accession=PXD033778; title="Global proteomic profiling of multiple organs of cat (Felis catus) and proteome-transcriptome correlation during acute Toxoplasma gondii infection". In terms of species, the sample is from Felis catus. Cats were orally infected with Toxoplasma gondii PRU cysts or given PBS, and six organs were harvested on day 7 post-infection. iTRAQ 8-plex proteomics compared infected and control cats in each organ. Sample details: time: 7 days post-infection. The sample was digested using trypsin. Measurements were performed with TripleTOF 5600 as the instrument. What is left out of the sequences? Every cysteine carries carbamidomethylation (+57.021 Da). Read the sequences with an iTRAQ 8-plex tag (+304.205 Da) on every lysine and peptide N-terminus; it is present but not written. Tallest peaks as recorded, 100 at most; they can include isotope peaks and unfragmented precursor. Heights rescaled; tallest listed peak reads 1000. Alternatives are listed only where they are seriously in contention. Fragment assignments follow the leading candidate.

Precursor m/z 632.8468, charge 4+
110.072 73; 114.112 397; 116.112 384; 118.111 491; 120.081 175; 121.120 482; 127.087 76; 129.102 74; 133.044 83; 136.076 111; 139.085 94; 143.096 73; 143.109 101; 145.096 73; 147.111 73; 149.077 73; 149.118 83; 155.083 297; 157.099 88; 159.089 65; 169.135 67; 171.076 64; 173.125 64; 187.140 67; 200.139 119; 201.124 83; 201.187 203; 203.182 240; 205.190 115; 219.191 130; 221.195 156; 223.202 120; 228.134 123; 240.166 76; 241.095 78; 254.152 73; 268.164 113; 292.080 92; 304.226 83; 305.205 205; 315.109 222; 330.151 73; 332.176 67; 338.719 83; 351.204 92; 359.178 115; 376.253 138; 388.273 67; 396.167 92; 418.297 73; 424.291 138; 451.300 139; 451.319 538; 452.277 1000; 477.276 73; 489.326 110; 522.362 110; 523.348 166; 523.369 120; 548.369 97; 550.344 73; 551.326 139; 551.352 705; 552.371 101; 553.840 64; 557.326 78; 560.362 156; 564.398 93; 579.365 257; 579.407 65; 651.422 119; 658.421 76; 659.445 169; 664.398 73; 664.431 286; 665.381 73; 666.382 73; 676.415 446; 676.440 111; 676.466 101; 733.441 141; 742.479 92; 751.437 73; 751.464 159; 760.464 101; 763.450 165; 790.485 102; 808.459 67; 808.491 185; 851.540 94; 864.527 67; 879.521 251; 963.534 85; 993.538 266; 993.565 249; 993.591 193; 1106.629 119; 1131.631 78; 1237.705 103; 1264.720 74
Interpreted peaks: 452.277 [b1] | 551.352 [b2] | 451.319 [y1] | 118.111 [reporter ion] | 121.120 [reporter ion] | 114.112 [reporter ion] | 116.112 [reporter ion] | 664.431 [b3] | 879.521 [b6] | 993.565 [b7] | 808.491 [b5] | 523.348 [a2] | 763.450 [y5] | 751.464 [b4] | 733.441 [b4-H2O] | 424.291 [a1] | 359.178 [NIM internal] | 268.164 [PGL internal] | 676.440 [y4] | 522.362 [y2] | 1237.705 [b9] | 790.485 [b5-H2O] | 133.044 [C(cam) immonium] | 338.719 [y4^2] | 557.326 [y9-H2O^2] | 658.421 [y4-H2O] | 864.527 [y6]
Putative peptide: FVLSGANIMCPGLTSPGAK
Confidence in the match: 0.99
Alternative assignments: nothing close
Modified residues: only the fixed ones
Molecular formula: C98[13C]14H186N28[15N]2O31S2
Monoisotopic mass: 2527.3752 Da
Mass error: -6.8 ppm
Intensity explained: 45%
Cleavages seen: 13 of 18
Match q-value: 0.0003
Measured neutral mass: 2527.358 Da
Order taken from the database: I8-M9, C10-L13, P16-G17